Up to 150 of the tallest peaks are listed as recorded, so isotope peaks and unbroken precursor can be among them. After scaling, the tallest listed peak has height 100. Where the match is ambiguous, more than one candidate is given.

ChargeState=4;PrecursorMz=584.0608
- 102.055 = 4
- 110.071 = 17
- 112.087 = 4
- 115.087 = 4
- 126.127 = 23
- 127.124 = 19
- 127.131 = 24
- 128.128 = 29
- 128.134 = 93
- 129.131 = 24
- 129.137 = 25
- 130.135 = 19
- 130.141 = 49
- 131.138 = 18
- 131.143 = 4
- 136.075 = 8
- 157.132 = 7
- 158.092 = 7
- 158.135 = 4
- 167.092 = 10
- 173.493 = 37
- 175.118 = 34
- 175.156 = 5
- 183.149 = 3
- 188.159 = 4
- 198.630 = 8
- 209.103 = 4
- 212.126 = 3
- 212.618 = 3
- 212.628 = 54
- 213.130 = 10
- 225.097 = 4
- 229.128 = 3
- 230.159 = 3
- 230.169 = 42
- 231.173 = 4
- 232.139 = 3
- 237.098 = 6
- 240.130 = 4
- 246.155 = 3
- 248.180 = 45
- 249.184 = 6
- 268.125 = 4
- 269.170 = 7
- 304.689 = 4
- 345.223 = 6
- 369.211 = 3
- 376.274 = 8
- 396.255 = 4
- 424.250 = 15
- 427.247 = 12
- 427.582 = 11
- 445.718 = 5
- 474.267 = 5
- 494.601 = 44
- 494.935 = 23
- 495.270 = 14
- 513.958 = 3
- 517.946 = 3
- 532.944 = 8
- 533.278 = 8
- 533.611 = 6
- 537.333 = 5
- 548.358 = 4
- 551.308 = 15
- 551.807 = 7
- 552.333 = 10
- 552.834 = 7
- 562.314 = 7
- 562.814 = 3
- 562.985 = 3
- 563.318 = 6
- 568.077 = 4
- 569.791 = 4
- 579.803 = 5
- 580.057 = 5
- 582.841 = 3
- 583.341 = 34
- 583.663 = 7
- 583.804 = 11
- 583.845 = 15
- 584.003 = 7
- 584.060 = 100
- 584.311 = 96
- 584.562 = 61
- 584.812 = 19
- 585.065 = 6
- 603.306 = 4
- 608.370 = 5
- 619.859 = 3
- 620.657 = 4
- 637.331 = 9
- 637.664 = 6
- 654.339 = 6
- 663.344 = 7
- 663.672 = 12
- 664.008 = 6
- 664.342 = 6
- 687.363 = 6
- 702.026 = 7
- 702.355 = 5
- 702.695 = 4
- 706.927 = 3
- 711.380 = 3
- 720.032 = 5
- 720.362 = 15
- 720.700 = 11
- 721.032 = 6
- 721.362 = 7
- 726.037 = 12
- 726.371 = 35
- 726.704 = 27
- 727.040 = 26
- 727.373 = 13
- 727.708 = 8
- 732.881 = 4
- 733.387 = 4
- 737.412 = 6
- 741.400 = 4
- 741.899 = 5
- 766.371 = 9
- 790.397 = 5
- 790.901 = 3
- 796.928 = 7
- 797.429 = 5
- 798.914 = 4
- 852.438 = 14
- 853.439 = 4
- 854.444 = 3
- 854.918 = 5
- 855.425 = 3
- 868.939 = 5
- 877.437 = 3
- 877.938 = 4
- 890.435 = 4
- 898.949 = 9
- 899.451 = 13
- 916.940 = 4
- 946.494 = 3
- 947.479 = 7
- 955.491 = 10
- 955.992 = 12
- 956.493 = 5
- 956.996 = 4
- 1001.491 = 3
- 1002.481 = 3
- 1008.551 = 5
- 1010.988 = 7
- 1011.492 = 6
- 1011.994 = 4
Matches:
  [+229.1629]-H[+57.0215]IAEDSDRK[+229.1629]YEEVAR - probable
Mods: a TMT 6/10/11-plex tag on the N-terminus, carbamidomethylation on H1 and a TMT 6/10/11-plex tag on K9; Elemental formula: C94[13C]8H163N27[15N]2O33; Mass error: -1.6 ppm; Intensity explained: 66%; Cleavages seen: 13 of 14; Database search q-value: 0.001; Measured neutral mass: 2332.214 Da
What each peak is: 102.055 is immonium E; 110.071 is immonium H; 112.087 is immonium R-NH3; 126.127 is tag reporter; 127.124 is tag reporter; 127.131 is tag reporter; 128.128 is tag reporter; 128.134 is tag reporter; 129.131 is tag reporter; 129.137 is tag reporter; 130.135 is tag reporter; 130.141 is tag reporter; 131.138 is tag reporter; 131.143 is tag reporter; 136.075 is immonium Y; 158.092 is y1-NH3; 175.118 is y1; 212.628 is b1(2+); 213.130 is b1(2+) isotope; 229.128 is y2-NH3; 230.169 is tag ion; 231.173 is tag ion isotope; 246.155 is y2; 269.170 is b2(2+); 304.689 is b3(2+); 345.223 is y3; 369.211 is b4(2+); 396.255 is a1; 424.250 is b1; 427.247 is y8(3+); 427.582 is y8(3+) isotope; 474.267 is y4; 494.601 is y10(3+); 494.935 is y10(3+) isotope; 495.270 is y10(3+) 2nd isotope; 532.944 is y11(3+); 533.278 is y11(3+) isotope; 533.611 is y11(3+) 2nd isotope; 537.333 is b2; 562.314 is y7(2+); 562.814 is y7(2+) isotope; 579.803 is precursor-NH3(4+); 580.057 is precursor-NH3(4+) isotope; 584.060 is precursor(4+); 584.311 is precursor(4+) isotope; 584.562 is precursor(4+) 2nd isotope; 584.812 is precursor(4+) 3rd isotope; 603.306 is y5; 608.370 is b3; 620.657 is b11(3+); 637.331 is y14(3+); 637.664 is y14(3+) isotope; 663.672 is b12(3+); 664.008 is b12(3+) isotope; 664.342 is b12(3+) 2nd isotope; 732.881 is y10-NH3(2+); 733.387 is y10-NH3(2+) isotope; 737.412 is b4; 741.400 is y10(2+); 741.899 is y10(2+) isotope; 766.371 is y6; 790.397 is y11-NH3(2+); 790.901 is y11-NH3(2+) isotope; 798.914 is y11(2+); 852.438 is b5; 853.439 is b5 isotope; 854.444 is b5 2nd isotope; 854.918 is y12-NH3(2+); 855.425 is y12-NH3(2+) isotope; 890.435 is y13-NH3(2+); 898.949 is y13(2+); 899.451 is y13(2+) isotope; 946.494 is y14-H2O(2+); 955.491 is y14(2+); 955.992 is y14(2+) isotope; 956.493 is y14(2+) 2nd isotope; 956.996 is y14(2+) 3rd isotope

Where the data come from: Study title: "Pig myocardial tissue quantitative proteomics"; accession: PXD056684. The sample was taken from Sus scrofa domesticus. Experimental condition: strain: Large White; material: myocardial tissue. Peptides were produced with trypsin as the protease. Instrument used: Orbitrap Fusion. Fragmentation used: HCD.